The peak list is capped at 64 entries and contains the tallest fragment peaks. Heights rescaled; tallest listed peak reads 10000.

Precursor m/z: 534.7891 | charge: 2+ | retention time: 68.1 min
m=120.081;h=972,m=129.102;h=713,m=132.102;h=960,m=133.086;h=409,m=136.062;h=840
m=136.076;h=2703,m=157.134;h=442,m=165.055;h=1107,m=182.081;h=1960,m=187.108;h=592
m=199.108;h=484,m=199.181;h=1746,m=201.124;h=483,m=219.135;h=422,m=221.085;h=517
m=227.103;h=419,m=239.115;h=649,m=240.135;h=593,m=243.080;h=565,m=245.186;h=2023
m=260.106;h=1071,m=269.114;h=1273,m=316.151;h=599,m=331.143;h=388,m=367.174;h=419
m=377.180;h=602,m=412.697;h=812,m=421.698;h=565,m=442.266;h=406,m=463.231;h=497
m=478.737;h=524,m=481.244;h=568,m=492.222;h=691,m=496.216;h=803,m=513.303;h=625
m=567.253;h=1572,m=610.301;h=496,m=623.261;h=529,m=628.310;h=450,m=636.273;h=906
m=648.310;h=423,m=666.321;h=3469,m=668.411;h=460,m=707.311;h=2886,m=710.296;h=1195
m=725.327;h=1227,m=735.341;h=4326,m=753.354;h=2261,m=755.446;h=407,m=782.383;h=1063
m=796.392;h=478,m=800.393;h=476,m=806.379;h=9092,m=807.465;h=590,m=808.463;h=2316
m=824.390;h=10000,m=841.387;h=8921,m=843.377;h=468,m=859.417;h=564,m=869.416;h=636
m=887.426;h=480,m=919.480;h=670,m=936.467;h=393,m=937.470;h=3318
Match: THQEAVSALL (very strong, 99%)
PTMs: none
Precursor error: +2.4 ppm
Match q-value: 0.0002
From protein: Protein scribble homolog (SCRIB, Q14160)
Species: Homo sapiens
Neutral mass: 1067.564 Da
Stretches of unproven order: T1-H2
Peak assignments: y1 132.102, int VS 187.108, b2 239.115, y2 245.186, b3 367.174, b7^2+ 377.180, b8^2+ 412.697, b4 496.216, b5 567.253, b6-H2O 648.310, b6 666.321, b7-H2O 735.341, b7 753.354, a8 796.392, b8-H2O 806.379, b8 824.390, b9 937.470

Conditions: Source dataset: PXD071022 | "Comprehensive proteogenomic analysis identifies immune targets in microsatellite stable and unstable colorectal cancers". Organism: Homo sapiens. Recorded for this sample: material: primary tumor tissue (colon); clinical group: colorectal adenocarcinoma; extract: HLA class I peptides (W6/32 immunoprecipitation). The peptides were measured without protease digestion. These spectra were measured on Orbitrap Ascend.